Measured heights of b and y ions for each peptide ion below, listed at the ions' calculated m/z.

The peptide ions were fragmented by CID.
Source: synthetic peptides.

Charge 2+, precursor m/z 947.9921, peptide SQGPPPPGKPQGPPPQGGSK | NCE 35
	1679.89,1 y18
	1622.86,2 y17
	1604.82,2 b17
	1547.80,6 b16
	1525.81,22 y16
	1428.76,35 y15
	1331.71,19 y14
	1322.69,1 b14
	1234.65,7 y13
	1225.63,6 b13
	1177.63,5 y12
	1128.58,12 b12
	1071.56,15 b11
	1049.54,78 y11
	904.48,5 y19++
	874.94,8 b19++
	846.45,18 b9
	840.45,100 y18++
	831.42,10 b18++
	824.43,26 y9
	811.94,79 y17++
	802.91,14 b17++
	767.40,35 y8
	763.41,46 y16++
	718.35,3 b8
	714.88,20 y15++
	710.37,2 b15++
	670.35,11 y7
	666.36,5 y14++
	661.85,4 b14++
	613.32,2 b13++
	589.32,1 y12++
	573.30,9 y6
	476.75,14 y10++
	467.22,3 b5
	370.17,1 b4
	348.19,4 y4
	273.12,2 b3

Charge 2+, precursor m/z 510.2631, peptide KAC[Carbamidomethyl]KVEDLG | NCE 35
	891.42,39 y8
	831.40,20 b7
	820.39,18 y7
	716.38,25 b6
	660.36,7 y6
	587.33,13 b5
	532.26,2 y5
	488.26,12 b4
	472.75,100 b8++
	446.22,2 y8++
	433.19,4 y4
	416.21,44 b7++
	410.70,2 y7++
	360.17,18 b3
	358.69,11 b6++
	304.15,3 y3
	294.17,2 b5++
	244.64,3 b4++
	200.14,4 b2
	189.12,8 y2

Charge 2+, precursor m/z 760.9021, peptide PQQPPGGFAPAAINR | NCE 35
	1346.69,1 b14
	1295.69,9 y13
	1232.64,3 b13
	1167.63,100 y12
	1119.56,2 b12
	1070.57,18 y11
	973.52,4 y10
	916.50,4 y9
	880.43,10 b9
	859.48,5 y8
	809.39,3 b8
	712.41,11 y7
	662.33,2 b7
	648.35,4 y13++
	641.37,29 y6
	605.30,2 b6
	584.32,88 y12++
	544.32,1 y5
	535.79,10 y11++
	473.28,3 y4
	451.23,2 b4
	430.24,2 y8++
	402.25,4 y3
	354.18,34 b3
	289.16,4 y2
	226.12,7 b2

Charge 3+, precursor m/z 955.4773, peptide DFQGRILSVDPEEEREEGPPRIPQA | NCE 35
	1131.58,42 b10
	1093.56,1 y10
	1074.53,1 y19++
	1017.99,3 y18++
	1016.55,7 b9
	1015.48,4 b17++
	917.48,18 b8
	867.43,100 y15++
	835.48,7 y8
	778.46,1 y7
	754.38,3 y13++
	689.86,4 y12++
	625.34,3 y11++

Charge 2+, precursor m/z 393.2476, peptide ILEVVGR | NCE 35
	672.40,5 y6
	559.32,100 y5
	554.35,3 b5
	455.29,6 b4
	430.28,18 y4
	356.22,10 b3
	336.71,1 y6++
	331.21,10 y3
	232.14,6 y2
	227.18,43 b2

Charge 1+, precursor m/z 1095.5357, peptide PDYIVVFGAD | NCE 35
	962.50,100 b9
	891.46,35 b8
	883.46,1 y8
	834.44,65 b7
	687.37,60 b6
	607.31,3 y6
	588.30,33 b5
	508.24,3 y5
	489.23,16 b4
	409.17,1 y4
	376.15,9 b3

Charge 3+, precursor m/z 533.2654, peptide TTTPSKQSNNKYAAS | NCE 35
	746.87,36 b14++
	711.35,11 b13++
	698.35,100 y13++
	647.82,44 y12++
	203.10,6 b2